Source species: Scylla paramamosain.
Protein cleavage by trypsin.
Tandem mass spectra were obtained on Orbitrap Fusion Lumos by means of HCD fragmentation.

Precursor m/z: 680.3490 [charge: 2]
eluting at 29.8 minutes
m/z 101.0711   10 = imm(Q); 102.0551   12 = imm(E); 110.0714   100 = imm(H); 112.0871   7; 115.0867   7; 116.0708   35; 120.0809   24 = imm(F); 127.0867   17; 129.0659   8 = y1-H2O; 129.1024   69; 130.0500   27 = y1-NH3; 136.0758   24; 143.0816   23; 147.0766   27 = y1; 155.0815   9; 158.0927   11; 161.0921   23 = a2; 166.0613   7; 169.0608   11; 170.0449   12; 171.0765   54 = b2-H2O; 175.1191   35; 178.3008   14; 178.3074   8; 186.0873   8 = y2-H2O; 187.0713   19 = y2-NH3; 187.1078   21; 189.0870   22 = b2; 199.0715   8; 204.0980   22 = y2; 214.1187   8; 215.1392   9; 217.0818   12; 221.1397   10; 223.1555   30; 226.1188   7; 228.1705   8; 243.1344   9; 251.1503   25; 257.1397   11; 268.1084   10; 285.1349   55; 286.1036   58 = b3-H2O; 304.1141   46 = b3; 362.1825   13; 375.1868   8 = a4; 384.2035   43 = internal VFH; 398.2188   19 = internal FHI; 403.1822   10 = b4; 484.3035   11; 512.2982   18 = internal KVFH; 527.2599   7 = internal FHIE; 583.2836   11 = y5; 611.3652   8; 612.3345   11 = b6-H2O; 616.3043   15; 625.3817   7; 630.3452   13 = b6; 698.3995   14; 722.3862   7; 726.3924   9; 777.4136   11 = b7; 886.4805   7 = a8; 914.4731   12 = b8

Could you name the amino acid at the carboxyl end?
Glutamine, written Q.

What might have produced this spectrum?
STDVKVFHIEGQ (high, 99%)